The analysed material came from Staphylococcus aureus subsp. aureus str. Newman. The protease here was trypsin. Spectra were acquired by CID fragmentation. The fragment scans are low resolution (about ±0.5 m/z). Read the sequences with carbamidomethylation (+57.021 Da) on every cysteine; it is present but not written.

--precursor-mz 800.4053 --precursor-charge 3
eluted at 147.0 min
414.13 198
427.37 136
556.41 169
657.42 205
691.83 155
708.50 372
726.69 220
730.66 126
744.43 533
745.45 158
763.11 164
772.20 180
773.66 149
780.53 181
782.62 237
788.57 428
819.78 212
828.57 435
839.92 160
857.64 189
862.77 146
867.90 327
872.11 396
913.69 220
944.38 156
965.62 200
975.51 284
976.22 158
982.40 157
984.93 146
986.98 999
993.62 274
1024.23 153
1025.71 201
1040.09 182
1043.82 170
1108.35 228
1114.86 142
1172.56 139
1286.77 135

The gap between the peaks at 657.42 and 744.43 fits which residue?
For a gap of 87.01, the match is serine (S), with residue mass 87.03.

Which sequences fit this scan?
{"NGLEPTEVANFLEQLSTEIER(+10)": 0.99}

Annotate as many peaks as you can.
414.13: b4 | 427.37: y3 | 556.41: y4 | 657.42: y5 | 744.43: y6 | 745.45: y6 13C | 763.11: b14-H2O++ | 780.53: y13++ | 819.78: b15-H2O++ | 828.57: b15++ | 857.64: y7 | 872.11: b16++ | 913.69: b17-H2O++ | 986.98: b18++ | 993.62: y17++ | 1025.71: b10 | 1043.82: b19++ | 1108.35: b20++ | 1114.86: y19++ or y9 | 1172.56: b11

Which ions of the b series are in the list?
b4, b10, b11, b15, b16, b18, b19 and b20.